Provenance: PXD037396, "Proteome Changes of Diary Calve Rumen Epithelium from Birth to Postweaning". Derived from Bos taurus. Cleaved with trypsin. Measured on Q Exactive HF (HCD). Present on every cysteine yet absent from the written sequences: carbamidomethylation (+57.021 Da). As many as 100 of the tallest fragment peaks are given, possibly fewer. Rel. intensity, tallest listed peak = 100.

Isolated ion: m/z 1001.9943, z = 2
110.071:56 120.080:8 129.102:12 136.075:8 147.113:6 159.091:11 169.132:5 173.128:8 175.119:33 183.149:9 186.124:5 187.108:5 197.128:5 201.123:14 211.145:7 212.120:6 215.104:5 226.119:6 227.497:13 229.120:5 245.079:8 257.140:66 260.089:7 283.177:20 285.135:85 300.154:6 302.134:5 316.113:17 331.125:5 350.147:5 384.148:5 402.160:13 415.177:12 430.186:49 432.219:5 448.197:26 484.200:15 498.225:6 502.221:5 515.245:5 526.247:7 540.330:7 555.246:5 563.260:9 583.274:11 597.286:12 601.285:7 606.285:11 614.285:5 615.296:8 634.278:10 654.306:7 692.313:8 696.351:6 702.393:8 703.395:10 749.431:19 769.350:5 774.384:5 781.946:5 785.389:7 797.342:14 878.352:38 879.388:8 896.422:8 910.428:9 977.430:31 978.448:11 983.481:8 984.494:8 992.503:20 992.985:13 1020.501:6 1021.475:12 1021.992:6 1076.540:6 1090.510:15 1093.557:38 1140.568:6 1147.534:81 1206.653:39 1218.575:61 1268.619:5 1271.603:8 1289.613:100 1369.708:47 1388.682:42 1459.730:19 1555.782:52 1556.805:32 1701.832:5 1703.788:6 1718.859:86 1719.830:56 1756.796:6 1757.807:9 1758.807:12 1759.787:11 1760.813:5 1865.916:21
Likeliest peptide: LSVDEAVAAGLVGEEMQER, 99%
Mods: none | Precursor mass error: +3.2 ppm | Share of listed intensity explained: 30% | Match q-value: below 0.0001 | Protein match: Epiplakin 1 (EPPK1, A0A3Q1LMV9) | Protein's organism: Bos taurus | Neutral mass: 2001.974 Da
Identified fragments:
1289.613  y12
1147.534  y10
1218.575  y11
1388.682  y13
175.119  y1
977.430  y8
1459.730  y14
316.113  internal DEA
1090.510  y9
201.123  b2
992.985  precursor-H2O(2+)
597.286  b6-H2O
563.260  y4
173.128  a2
615.296  b6
1271.603  y12-H2O
526.247  b5-H2O
601.285  y11-NH3(2+)
1703.788  y16
300.154  internal EAV
696.351  b7-H2O
432.219  y3
302.134  internal SVD